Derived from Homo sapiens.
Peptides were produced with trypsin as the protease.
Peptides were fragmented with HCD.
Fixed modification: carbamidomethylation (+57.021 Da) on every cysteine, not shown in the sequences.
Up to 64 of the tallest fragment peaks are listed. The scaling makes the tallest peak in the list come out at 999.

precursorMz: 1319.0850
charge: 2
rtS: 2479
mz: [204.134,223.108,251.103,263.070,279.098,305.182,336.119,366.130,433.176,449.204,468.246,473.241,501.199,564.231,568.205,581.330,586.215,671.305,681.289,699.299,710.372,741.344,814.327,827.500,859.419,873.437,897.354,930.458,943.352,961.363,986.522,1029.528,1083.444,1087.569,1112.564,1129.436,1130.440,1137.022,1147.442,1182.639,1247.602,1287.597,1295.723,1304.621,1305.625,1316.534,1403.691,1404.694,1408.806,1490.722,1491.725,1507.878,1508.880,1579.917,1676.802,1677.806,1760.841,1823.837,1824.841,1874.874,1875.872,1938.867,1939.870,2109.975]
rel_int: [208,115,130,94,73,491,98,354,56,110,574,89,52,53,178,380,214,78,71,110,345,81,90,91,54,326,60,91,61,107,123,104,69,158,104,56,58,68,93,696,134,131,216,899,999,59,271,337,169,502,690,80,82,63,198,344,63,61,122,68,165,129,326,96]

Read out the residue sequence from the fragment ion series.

From precursor m/z 1319.0850 and charge 2+, the neutral mass comes to 2636.155 Da.

y-ion ladder, read starting at the C-terminus, from H2O plus a proton (19.018):
y2 204.134: +185.116 = a gap that fits G + K (order open)
y3 305.182: +101.048 = T
y4 468.246: +163.064 = Y
y5 581.330: +113.084 = L/I
y6 710.372: +129.042 = E
y7 873.437: +163.065 = Y
y8 986.522: +113.085 = L/I
y9 1087.569: +101.047 = T
y10 1247.602: +160.033 = C(+57.02)
y11 1304.621: +57.019 = G
y12 1403.691: +99.070 = V
y13 1490.722: +87.031 = S
y14 1676.802: +186.080 = W
y15 1823.837: +147.035 = M(+15.99)
y16 1938.867: +115.030 = D
Delta (MH+ - last y): 698.30 = residues not identified by this step

With a proton (1.007) as the starting point, the b ladder from the N-terminus reads:
b2 251.103: +250.096 = a gap that fits S + Y (order open)
b3 366.130: +115.027 = D
b5 586.215: +220.085 = a gap that fits G + Y (order open)
b6 699.299: +113.084 = L/I
b7 814.327: +115.028 = D
b8 961.363: +147.036 = M(+15.99)
b9 1147.442: +186.079 = W

So far the sequence reads [gap 250.096]D[gap 220.085]LDM[Oxidation]WSVGCTLYELYT[gap 185.116], with masses in place of the unread parts. I and L are not distinguished.

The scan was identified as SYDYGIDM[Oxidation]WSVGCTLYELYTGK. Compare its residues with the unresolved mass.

250.096 Da is SY, whose residues add up to 250.095.
220.085 Da is YG, whose residues add up to 220.085.
185.116 Da is GK, whose residues add up to 185.116.
The whole peptide comes to 2636.145 Da, against 2636.155 measured.

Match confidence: firm, 99%
Peaks accounted for:
204.134  y(2)
305.182  y(3)
468.246  y(4)
581.330  y(5)
710.372  y(6)
873.437  y(7)
986.522  y(8)
1087.569  y(9)
1247.602  y(10)
1304.621  y(11)
1403.691  y(12)
1490.722  y(13)
1676.802  y(14)
1823.837  y(15)
1938.867  y(16)
251.103  b(2)
366.130  b(3)
586.215  b(5)
699.299  b(6)
814.327  b(7)
961.363  b(8)
1147.442  b(9)
1287.597  y(11)-NH3
1874.874  y(16)-CH4SO
568.205  b(5)-H2O
681.289  b(6)-H2O
943.352  b(8)-H2O
1083.444  b(9)-CH4SO
1129.436  b(9)-H2O
223.108  a(2)
671.305  a(6)
263.070  internal-DM[Oxidation]
279.098  internal-YD
336.119  internal-DYG
433.176  internal-GIDM[Oxidation]
449.204  internal-DYGI
1130.440  b(9)-H2O 13C
1305.625  y(11) 13C
1404.694  y(12) 13C
1491.725  y(13) 13C
1677.806  y(14) 13C
1824.841  y(15) 13C